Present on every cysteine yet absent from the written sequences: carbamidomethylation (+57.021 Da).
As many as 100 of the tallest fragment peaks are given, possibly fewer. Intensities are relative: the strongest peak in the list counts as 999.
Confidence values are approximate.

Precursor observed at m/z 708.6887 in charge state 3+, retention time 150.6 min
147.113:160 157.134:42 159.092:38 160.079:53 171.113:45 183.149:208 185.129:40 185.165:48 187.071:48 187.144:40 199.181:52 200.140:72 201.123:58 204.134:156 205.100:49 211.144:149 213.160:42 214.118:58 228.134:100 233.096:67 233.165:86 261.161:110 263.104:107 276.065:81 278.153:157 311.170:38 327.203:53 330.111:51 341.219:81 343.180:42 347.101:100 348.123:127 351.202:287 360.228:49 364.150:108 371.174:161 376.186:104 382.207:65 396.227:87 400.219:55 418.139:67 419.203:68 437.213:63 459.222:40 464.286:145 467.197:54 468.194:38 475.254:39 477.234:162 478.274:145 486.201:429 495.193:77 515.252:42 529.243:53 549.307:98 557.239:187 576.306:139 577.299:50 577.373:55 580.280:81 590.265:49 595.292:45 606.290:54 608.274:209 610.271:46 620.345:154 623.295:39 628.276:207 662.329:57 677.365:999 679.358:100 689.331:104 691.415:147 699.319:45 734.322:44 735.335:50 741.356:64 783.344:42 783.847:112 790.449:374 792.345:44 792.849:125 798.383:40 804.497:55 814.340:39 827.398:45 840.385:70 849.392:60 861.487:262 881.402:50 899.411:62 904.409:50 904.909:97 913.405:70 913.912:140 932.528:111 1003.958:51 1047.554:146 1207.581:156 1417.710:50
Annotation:
- y1, 147.113
- y2, 278.153
- y4, 478.274
- y5, 549.307
- y6, 620.345
- y7, 677.365
- y8, 790.449
- y9, 861.487
- y10, 932.528
- y11, 1047.554
- y12, 1207.581
- y14, 1417.710
- b2, 233.096
- b3, 348.123
- b4, 495.193
- b5, 608.274
- y12-H2O 2+, 595.292
- b3-H2O, 330.111
- b5-H2O, 590.265
- b6-H2O, 689.331
- a2, 205.100
- a4, 467.197
- a5, 580.280
- CDA internal, 347.101
- FLV internal, 360.228
- TDF internal, 364.150
- PLC internal, 371.174
- DFL internal, 376.186
- CDAA internal, 418.139
- DFLV internal, 475.254
- TDFL internal, 477.234
- PLCD internal, 486.201
- PLCDA internal, 557.239
- PLCDAA internal, 628.276
Interpretation: MTDFLVPLCDAAIGAASLMK 0.99
Mods: only the fixed ones | Formula: C93H154N22O28S3 | Monoisotopic mass: 2123.0465 Da | Share of listed intensity explained: 52% | Cleavages seen: 16 of 19 | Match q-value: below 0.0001 | Organism: Nematostella vectensis | Neutral mass: 2123.044 Da | Residues the ladder does not order: M1-T2, P7-L8, S17-L18

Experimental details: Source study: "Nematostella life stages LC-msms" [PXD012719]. The origin of the sample is Nematostella vectensis. enzyme=trypsin. Acquisition details: instrument Q Exactive, fragmentation HCD.